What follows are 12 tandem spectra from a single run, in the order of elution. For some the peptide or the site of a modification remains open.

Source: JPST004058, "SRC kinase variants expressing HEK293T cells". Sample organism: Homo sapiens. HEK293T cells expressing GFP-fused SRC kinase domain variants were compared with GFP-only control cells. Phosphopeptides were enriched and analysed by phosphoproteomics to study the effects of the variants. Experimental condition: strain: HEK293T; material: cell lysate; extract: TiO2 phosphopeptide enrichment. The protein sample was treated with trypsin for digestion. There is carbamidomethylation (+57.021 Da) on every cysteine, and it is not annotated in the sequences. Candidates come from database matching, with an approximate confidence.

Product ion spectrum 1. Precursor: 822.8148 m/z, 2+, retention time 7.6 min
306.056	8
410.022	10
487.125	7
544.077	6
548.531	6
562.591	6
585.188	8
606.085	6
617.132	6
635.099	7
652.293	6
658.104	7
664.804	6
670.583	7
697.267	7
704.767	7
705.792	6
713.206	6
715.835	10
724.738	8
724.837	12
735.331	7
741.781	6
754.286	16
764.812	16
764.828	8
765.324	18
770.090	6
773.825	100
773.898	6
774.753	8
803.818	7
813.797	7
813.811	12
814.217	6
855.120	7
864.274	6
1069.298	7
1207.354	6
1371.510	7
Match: no peptide assigned
Precursor neutral mass: 1643.615 Da

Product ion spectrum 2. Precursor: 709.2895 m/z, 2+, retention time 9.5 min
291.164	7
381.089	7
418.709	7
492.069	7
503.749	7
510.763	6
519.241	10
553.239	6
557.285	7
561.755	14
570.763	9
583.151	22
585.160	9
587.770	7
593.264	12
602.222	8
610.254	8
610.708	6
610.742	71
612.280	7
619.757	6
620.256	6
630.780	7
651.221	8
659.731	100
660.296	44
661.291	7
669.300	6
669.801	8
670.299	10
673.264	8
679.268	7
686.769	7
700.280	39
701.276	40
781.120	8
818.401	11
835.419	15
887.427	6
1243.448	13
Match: Y(+79.97)HSDFNRQDR (90%)
Modifications: phosphorylation on Y1 | Precursor error: +5.1 ppm | Precursor neutral mass: 1416.564 Da
Ion assignments: 660.296 p-H3PO4++ | 700.280 p-H2O++ | 583.151 b4 | 835.419 y6 | 1243.448 b9 | 818.401 y6-NH3 | 519.241 y8++ | 587.770 y9++ | 557.285 y4-NH3 | 381.089 b2

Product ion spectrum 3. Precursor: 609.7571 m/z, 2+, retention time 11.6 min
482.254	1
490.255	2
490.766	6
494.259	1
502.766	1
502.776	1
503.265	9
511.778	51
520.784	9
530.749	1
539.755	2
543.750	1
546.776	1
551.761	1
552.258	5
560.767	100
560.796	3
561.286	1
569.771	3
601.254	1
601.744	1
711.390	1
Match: SGRPMAS(+79.97)GYGR (25%); else SGRPMASGY(+79.97)GR (20%); else S(+79.97)GRPMASGYGR (15%); else none of these (40%)
Precursor neutral mass: 1217.500 Da
Ion assignments, assuming the first: 560.767 p-H3PO4++ | 601.254 p-NH3++

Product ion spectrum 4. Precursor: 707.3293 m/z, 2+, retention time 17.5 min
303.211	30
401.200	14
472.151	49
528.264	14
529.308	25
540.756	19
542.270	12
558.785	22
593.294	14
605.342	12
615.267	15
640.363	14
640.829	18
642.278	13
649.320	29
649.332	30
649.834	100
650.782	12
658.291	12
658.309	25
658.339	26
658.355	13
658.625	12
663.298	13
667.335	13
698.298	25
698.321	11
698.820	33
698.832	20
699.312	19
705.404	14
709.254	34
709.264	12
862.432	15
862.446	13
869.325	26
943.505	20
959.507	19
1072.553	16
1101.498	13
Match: VY(+79.97)ELGNEPERK (90%)
Modifications: phosphorylation on Y2 | Precursor error: +7.3 ppm | Precursor neutral mass: 1412.644 Da
Ion assignments: 472.151 b3 | 698.820 p-NH3++ | 303.211 y2 | 658.339 p-H3PO4++ | 529.308 y4 | 658.355 y5 | 698.321 p-H2O++

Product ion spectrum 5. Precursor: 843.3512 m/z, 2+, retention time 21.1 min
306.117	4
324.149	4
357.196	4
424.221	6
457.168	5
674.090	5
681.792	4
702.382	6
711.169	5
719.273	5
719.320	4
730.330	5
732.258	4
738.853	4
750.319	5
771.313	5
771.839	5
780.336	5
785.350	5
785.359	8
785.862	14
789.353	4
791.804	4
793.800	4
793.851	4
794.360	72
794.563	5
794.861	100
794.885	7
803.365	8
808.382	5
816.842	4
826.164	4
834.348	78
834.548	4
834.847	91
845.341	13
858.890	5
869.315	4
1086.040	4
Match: EGHGSS(+79.97)SFDRELER (30%); else EGHGSSS(+79.97)FDRELER (30%); else EGHGS(+79.97)SSFDRELER (25%)
Precursor neutral mass: 1684.688 Da
Ion assignments, assuming the first: 794.861 p-H3PO4++ isotope | 834.847 p-NH3++ | 834.348 p-H2O++ | 794.360 p-H3PO4++ | 702.382 y5 | 750.319 y12++ | 771.313 b8-H3PO4 | 681.792 y11++ | 306.117 b3-H2O

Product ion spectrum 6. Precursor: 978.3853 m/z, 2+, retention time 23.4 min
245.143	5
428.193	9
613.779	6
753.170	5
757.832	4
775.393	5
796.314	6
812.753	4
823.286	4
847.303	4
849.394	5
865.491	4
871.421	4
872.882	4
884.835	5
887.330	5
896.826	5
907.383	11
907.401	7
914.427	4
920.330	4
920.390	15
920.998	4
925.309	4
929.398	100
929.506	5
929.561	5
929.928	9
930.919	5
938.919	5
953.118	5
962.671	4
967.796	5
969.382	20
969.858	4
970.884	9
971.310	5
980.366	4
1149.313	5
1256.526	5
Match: RSS(+79.97)DTSGNEASEIES(+79.97)VK (15%); else RS(+79.97)SDTSGNEASEIES(+79.97)VK (15%); else none of these (70%)
Precursor neutral mass: 1954.756 Da
Ion assignments, assuming the first: 929.398 p-H3PO4++ | 969.382 p-H2O++ | 428.193 b4-H3PO4 | 896.826 b16-NH3++ | 969.858 p-NH3++

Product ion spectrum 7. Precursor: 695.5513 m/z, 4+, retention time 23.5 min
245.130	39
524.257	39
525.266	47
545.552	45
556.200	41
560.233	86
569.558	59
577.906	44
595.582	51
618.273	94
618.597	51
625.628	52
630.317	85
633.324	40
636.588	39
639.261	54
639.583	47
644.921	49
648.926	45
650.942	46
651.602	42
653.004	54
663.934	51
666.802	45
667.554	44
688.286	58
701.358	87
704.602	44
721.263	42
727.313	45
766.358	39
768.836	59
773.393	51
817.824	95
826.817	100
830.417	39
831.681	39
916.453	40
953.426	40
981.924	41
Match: S(+79.97)RS(+79.97)HTSEGAHLDITPNSGAAGNSAGPK (15%); else S(+79.97)RSHTS(+79.97)EGAHLDITPNSGAAGNSAGPK (15%); else SRS(+79.97)HTS(+79.97)EGAHLDITPNSGAAGNSAGPK (5%); else S(+79.97)RSHT(+79.97)SEGAHLDITPNSGAAGNSAGPK (5%); else none of these (60%)
Precursor neutral mass: 2778.176 Da
Ion assignments, assuming the first: 826.817 b14++ | 817.824 b14-H2O++ | 701.358 y8 | 630.317 y7 | 650.942 b17+++ | 727.313 b13-H3PO4++ | 916.453 y11

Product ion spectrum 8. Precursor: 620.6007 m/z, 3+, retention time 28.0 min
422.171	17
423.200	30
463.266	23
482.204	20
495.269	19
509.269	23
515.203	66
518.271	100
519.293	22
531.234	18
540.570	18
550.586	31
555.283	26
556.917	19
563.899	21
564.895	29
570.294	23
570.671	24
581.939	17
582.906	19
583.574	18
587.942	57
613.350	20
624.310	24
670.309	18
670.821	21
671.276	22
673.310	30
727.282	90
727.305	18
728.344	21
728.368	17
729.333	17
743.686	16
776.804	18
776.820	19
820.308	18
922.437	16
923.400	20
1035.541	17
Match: LGHDPYRLT(+79.97)PDPY(+79.97)R (90%)
Modifications: phosphorylation on T9 and phosphorylation on Y13 | Precursor error: -0.1 ppm | Precursor neutral mass: 1858.780 Da
Ion assignments: 518.271 b9-H3PO4++ | 727.282 y5 | 515.203 y3 | 587.942 p-H3PO4+++ | 673.310 b11++ | 423.200 b4 | 624.310 b11-H3PO4++ | 563.899 y12+++ | 923.400 y7-H3PO4 | 582.906 y13+++ | 776.820 y11++ | 670.309 y10-H3PO4++ | 1035.541 b9-H3PO4

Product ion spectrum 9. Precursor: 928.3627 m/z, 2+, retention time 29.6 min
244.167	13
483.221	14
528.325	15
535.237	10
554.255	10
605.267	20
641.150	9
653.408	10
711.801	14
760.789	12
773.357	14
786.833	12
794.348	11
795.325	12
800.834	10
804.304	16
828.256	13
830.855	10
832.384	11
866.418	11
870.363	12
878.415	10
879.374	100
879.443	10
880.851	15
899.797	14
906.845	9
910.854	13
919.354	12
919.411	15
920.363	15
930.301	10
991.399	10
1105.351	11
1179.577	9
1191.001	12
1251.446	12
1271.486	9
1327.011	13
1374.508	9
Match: TFSFS(+79.97)DDENKPPS(+79.97)PK (90%)
Modifications: phosphorylation on S5 and phosphorylation on S13 | Precursor error: -0.3 ppm | Precursor neutral mass: 1854.711 Da
Ion assignments: 879.374 p-H3PO4++ | 605.267 y5 | 804.304 y13++ | 711.801 y12-H3PO4++ | 483.221 b4 | 244.167 y2 | 919.354 p-H2O++ | 1251.446 b10 | 760.789 y12++ | 1105.351 b9-H2O

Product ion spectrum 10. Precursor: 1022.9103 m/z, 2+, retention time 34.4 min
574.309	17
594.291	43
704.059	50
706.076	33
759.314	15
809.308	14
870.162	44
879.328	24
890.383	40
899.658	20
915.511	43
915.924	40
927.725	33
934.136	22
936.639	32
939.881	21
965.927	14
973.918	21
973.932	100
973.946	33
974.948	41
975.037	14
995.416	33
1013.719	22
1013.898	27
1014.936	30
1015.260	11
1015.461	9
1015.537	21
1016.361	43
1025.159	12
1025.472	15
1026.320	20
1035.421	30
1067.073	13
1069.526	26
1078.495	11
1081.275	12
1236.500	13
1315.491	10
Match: APS(+79.97)DTGSLS(+79.97)PPWDQDRR (45%); else APSDT(+79.97)GSLS(+79.97)PPWDQDRR (5%); else none of these (50%)
Precursor neutral mass: 2043.806 Da
Ion assignments, assuming the first: 1013.898 p-H2O++ | 1069.526 y8 | 973.918 p-H3PO4++ | 574.309 y4 | 809.308 b8 | 1236.500 y9

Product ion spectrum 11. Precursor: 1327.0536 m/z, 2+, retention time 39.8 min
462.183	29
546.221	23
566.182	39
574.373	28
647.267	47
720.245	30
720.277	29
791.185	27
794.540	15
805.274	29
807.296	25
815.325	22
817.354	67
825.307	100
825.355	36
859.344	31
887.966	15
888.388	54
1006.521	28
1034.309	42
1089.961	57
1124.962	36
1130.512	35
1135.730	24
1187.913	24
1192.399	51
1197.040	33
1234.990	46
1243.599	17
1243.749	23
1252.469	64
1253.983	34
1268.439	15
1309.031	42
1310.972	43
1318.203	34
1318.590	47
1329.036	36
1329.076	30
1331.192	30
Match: EEFASTCPDDEEIELAY(+79.97)EQVAK (60%); else none of these (40%)
Precursor neutral mass: 2652.093 Da
Ion assignments: 825.307 b7 | 817.354 y6 | 888.388 y7 | 647.267 b6-H2O | 1130.512 y9 | 807.296 b7-H2O | 546.221 b5-H2O | 1243.599 y10

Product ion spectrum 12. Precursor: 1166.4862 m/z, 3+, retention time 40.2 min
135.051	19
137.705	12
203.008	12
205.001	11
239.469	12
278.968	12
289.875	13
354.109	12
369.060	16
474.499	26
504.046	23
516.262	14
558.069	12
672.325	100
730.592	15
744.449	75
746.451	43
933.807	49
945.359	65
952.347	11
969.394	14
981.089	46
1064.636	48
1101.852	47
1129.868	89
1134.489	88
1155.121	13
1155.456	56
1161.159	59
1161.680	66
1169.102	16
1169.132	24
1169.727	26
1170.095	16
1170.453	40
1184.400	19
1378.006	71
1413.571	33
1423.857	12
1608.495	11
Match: ARTDEVPAGGSRS(+79.97)EAEDEDDEDY(+79.97)VPYVPLR (30%); else ARTDEVPAGGS(+79.97)RSEAEDEDDEDY(+79.97)VPYVPLR (25%); else none of these (45%)
Precursor neutral mass: 3496.437 Da
Ion assignments, assuming the first: 672.325 b6 | 744.449 y6 | 1413.571 y24++ | 969.394 b18++